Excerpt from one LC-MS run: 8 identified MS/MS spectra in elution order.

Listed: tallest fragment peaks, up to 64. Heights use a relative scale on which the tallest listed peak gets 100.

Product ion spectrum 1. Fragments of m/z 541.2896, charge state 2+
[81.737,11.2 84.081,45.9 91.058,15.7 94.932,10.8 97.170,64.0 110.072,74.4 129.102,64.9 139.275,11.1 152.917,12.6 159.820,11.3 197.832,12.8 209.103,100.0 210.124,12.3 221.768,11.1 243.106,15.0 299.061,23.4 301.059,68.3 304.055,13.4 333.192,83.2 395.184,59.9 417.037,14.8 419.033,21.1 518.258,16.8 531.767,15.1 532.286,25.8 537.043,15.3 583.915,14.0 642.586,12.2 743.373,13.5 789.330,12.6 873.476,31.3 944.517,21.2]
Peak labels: 518.258 (y4+), 873.476 (y8+), 944.517 (y9+ +A), 209.103 (b2+ +HA), 129.102 (y1-H2O+), 532.286 (prec-H2O++), 84.081 (imm(K-NH3)), 110.072 (imm(H))
Top candidate: HAGGKLNEQK
P(correct): 0.90
Theoretical neutral mass: 1080.5676 Da; Intensity explained: 41%; Bonds covered: 3 of 9; Organism: Drosophila melanogaster

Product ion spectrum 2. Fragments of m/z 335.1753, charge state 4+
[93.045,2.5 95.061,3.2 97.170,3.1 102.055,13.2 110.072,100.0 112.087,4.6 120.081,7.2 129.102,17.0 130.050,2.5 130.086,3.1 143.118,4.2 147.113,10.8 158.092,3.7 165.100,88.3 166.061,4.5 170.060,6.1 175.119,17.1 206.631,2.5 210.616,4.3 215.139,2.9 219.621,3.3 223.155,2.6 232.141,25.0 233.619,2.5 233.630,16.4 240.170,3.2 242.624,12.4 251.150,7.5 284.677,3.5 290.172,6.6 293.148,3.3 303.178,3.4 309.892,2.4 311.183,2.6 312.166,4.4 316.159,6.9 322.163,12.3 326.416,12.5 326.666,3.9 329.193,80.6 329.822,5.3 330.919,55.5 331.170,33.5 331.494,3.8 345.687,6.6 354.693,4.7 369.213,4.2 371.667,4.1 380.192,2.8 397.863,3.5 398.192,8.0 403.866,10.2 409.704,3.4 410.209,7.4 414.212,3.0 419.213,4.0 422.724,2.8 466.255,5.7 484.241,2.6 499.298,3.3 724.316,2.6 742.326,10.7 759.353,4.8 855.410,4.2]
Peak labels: 175.119 (y1+ +R), 232.141 (y2+ +G), 329.193 (y3+ +P), 165.100 (y3++), 466.255 (y4+ +H), 233.630 (y4++), 290.172 (y5++ +I), 354.693 (y6++ +E), 419.213 (y7++ +E), 403.866 (y10+++ +KED), 129.102 (b2++ +KK), 759.353 (b6+), 158.092 (y1-NH3+), 311.183 (y3-H2O+), 312.166 (y3-NH3+), 345.687 (y6-H2O++), 410.209 (y7-H2O++), 240.170 (b2-NH3+), 369.213 (b3-NH3+), 484.241 (b4-NH3+), 242.624 (b4-NH3++), 742.326 (b6-NH3+), 371.667 (b6-NH3++), 855.410 (b7-NH3+), 330.919 (prec-NH3++++), 223.155 (IH-CO internal), 251.150 (IH internal), 380.192 (EIH internal), 102.055 (imm(E)), 110.072 (imm(H)), 112.087 (imm(R-NH3)), 331.170 (prec-NH3++++ isotope)
Top candidate: KKEDEEIHPGR
P(correct): 0.99
Theoretical neutral mass: 1336.6735 Da; Intensity explained: 79%; Bonds covered: 9 of 10; Organism: Drosophila melanogaster

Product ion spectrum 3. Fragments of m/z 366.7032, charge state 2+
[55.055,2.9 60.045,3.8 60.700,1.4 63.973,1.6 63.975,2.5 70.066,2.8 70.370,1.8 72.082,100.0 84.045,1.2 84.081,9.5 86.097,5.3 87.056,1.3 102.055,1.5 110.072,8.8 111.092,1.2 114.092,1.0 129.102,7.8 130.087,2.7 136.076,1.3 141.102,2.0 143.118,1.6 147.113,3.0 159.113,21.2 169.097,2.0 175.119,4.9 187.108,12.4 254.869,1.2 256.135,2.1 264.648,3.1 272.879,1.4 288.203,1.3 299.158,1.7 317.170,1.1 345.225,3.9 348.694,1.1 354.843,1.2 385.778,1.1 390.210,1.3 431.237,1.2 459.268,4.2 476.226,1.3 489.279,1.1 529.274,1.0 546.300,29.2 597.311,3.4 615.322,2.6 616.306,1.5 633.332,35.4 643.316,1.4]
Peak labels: 175.119 (y1+ +R), 288.203 (y2+ +L), 345.225 (y3+ +G), 459.268 (y4+ +N), 546.300 (y5+ +S), 633.332 (y6+ +S), 317.170 (y6++), 187.108 (b2+ +VS), 529.274 (y5-NH3+), 264.648 (y5-H2O++), 615.322 (y6-H2O+), 616.306 (y6-NH3+), 169.097 (b2-H2O+), 159.113 (a2+), 60.045 (imm(S)), 72.082 (imm(V)), 86.097 (imm(L/I)), 87.056 (imm(N))
Top candidate: VSSNGLR
P(correct): 0.99
Theoretical neutral mass: 731.3926 Da; Intensity explained: 76%; Bonds covered: 6 of 6; Organism: Drosophila melanogaster

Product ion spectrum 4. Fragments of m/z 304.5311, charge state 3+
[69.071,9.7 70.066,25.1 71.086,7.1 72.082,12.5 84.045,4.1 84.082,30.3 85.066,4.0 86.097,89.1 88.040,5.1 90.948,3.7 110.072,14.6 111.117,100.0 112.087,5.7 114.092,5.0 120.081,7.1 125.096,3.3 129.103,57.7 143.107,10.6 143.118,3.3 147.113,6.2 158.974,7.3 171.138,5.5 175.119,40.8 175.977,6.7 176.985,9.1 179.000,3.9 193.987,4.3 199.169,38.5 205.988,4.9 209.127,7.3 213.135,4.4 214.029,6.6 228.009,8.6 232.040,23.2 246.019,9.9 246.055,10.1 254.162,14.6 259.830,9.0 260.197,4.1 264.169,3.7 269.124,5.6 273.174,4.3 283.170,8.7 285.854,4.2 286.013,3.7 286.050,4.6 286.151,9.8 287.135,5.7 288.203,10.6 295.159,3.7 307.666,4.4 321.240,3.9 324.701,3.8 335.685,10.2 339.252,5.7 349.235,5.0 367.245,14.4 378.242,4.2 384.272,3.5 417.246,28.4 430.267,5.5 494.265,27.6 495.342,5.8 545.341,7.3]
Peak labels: 175.119 (y1+ +R), 417.246 (y3+ +LE), 209.127 (y3++), 545.341 (y4+ +K), 273.174 (y4++), 378.242 (y6++ +PI), 254.162 (b2+ +RP), 367.245 (b3+ +I), 495.342 (b4+ +K), 286.151 (y2-H2O+), 287.135 (y2-NH3+), 264.169 (y4-H2O++), 349.235 (b3-H2O+), 339.252 (a3+), 70.066 (imm(P)), 84.045 (imm(E-H2O)), 84.082 (imm(K-NH3)), 86.097 (imm(L/I)), 112.087 (imm(R-NH3))
Top candidate: RPIKLER
P(correct): 0.95
Theoretical neutral mass: 910.5712 Da; Intensity explained: 38%; Bonds covered: 5 of 6; Organism: Drosophila melanogaster

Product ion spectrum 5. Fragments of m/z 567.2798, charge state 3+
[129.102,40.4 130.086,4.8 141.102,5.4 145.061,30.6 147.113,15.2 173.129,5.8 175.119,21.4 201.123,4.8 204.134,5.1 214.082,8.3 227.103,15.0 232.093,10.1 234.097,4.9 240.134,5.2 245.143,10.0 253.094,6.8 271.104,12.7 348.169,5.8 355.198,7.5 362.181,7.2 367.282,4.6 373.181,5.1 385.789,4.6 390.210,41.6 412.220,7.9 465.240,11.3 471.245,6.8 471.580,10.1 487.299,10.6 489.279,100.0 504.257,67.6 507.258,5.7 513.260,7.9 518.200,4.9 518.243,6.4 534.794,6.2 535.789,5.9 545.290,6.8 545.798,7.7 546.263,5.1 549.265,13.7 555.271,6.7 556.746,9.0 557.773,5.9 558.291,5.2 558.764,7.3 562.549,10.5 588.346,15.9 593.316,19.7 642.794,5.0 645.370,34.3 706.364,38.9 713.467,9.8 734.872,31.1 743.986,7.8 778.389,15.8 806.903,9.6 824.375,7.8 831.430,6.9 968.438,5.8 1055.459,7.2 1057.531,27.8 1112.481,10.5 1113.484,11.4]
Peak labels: 175.119 (y1+ +R), 390.210 (y3+ +SQ), 489.279 (y4+ +V), 245.143 (y4++), 588.346 (y5+ +V), 645.370 (y6+ +G), 831.430 (y8+ +GE), 1057.531 (y10+ +PE), 593.316 (y11++ +K), 706.364 (y13++ +PE), 734.872 (y14++ +G), 778.389 (y15++ +S), 806.903 (y16++ +G), 145.061 (b2+ +SG), 232.093 (b3+ +S), 1055.459 (b11+), 1112.481 (b12+ +G), 556.746 (b12++), 373.181 (y3-NH3+), 214.082 (b3-H2O+), 271.104 (b4-H2O+), 227.103 (PE internal), 355.198 (PEK internal), 412.220 (GPEK internal), 1113.484 (b12+ isotope)
Top candidate: SGSGPEKPEGEGVVSQR
P(correct): 0.99
Theoretical neutral mass: 1698.8173 Da; Intensity explained: 58%; Bonds covered: 12 of 16; Organism: Drosophila melanogaster

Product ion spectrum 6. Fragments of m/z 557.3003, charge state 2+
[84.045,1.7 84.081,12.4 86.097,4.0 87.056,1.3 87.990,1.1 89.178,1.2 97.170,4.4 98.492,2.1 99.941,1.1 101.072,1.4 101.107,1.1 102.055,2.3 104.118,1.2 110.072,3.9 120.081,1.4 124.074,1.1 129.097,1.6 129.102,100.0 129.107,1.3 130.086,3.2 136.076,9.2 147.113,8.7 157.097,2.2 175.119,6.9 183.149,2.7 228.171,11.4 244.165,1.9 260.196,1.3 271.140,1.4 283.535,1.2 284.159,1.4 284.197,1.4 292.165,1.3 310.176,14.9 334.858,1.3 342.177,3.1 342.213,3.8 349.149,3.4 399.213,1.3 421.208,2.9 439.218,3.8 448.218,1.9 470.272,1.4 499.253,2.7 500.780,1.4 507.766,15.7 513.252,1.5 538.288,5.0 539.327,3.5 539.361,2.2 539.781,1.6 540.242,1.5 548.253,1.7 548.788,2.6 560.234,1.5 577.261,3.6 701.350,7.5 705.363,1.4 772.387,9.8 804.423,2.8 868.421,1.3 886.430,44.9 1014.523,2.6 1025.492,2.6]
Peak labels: 147.113 (y1+ +K), 310.176 (y2+ +Y), 439.218 (y3+ +E), 538.288 (y4+ +V), 701.350 (y5+ +Y), 772.387 (y6+ +A), 886.430 (y7+ +N), 1014.523 (y8+ +K), 507.766 (y8++), 228.171 (b2+ +VK), 342.213 (b3+ +N), 804.423 (b7+), 129.102 (y1-H2O+), 130.086 (y1-NH3+), 292.165 (y2-H2O+), 421.208 (y3-H2O+), 342.177 (y5-H2O++), 868.421 (y7-H2O+), 499.253 (y8-NH3++), 548.788 (prec-NH3++), 349.149 (NAY internal), 448.218 (NAYV internal), 84.045 (imm(E-H2O)), 84.081 (imm(K-NH3)), 87.056 (imm(N)), 101.107 (imm(K)), 102.055 (imm(E)), 136.076 (imm(Y))
Top candidate: VKNAYVEYK
P(correct): 0.99
Theoretical neutral mass: 1112.5866 Da; Intensity explained: 80%; Bonds covered: 8 of 8

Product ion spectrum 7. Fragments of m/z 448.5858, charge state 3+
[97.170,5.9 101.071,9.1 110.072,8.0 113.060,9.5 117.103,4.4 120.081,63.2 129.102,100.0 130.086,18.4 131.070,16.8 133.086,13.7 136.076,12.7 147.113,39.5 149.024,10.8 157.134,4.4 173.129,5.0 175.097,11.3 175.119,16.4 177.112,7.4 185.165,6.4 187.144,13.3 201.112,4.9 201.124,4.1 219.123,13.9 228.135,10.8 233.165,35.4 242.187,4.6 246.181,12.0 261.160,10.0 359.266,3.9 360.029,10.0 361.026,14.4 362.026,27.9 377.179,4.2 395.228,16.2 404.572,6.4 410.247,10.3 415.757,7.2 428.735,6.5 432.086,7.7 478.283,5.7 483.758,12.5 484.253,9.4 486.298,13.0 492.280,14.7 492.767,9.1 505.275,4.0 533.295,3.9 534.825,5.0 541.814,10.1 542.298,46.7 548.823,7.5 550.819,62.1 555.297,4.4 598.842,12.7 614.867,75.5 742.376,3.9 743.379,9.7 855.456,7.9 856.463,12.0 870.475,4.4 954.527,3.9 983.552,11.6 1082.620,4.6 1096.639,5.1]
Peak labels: 175.119 (y1+ +R), 377.179 (y3+ +SD), 505.275 (y4+ +K), 743.379 (y6+ +TH), 856.463 (y7+ +L), 428.735 (y7++), 492.767 (y8++ +Q), 542.298 (y9++ +V), 598.842 (y10++ +L), 261.160 (b2+ +FL), 483.758 (y8-H2O++), 484.253 (y8-NH3++), 533.295 (y9-H2O++), 233.165 (a2+), 101.071 (imm(Q)), 110.072 (imm(H)), 120.081 (imm(F))
Top candidate: FLVQLTHKSDR
P(correct): 0.99
Theoretical neutral mass: 1342.7357 Da; Intensity explained: 29%; Bonds covered: 8 of 10; Organism: Drosophila melanogaster

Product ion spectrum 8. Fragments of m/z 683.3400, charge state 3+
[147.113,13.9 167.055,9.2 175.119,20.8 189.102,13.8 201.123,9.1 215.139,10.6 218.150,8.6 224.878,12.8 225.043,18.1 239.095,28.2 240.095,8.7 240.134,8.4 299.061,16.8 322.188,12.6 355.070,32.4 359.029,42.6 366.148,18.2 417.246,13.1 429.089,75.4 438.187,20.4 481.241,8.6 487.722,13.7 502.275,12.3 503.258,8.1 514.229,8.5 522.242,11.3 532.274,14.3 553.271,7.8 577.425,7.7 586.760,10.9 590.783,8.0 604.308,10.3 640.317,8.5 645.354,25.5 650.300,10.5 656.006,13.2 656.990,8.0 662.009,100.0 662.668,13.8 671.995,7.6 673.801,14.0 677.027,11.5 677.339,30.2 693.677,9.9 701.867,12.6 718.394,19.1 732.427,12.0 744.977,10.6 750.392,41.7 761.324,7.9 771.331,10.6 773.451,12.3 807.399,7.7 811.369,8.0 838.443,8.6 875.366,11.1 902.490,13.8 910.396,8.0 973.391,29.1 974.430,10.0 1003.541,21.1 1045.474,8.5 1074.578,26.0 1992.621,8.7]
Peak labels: 175.119 (y1+ +R), 417.246 (y3+ +LE), 532.274 (y4+ +D), 645.354 (y5+ +L), 773.451 (y6+ +K), 902.490 (y7+ +E), 1003.541 (y8+ +T), 502.275 (y8++), 1074.578 (y9+ +A), 761.324 (b6+), 875.366 (b7+ +N), 438.187 (b7++), 974.430 (b8+ +V), 487.722 (b8++), 1045.474 (b9+ +A), 811.369 (b7-CH4SO+), 662.009 (prec-CH4SO+++), 677.339 (prec-H2O+++)
Top candidate: ARM[Oxidation]EQENVATEKLDLER
P(correct): 0.99
Theoretical neutral mass: 2047.0004 Da; Intensity explained: 35%; Bonds covered: 10 of 16

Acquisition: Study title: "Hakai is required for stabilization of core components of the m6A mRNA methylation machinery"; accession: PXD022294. Species sampled: Drosophila melanogaster. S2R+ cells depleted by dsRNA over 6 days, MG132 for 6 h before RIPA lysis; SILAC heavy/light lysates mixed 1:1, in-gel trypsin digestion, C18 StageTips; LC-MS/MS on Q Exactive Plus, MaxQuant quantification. The sample: strain: S2R+; material: cells; genotype: control knockdown (lacZ dsRNA). Digest: trypsin. Tandem mass spectra were obtained on Q Exactive Plus by means of HCD fragmentation.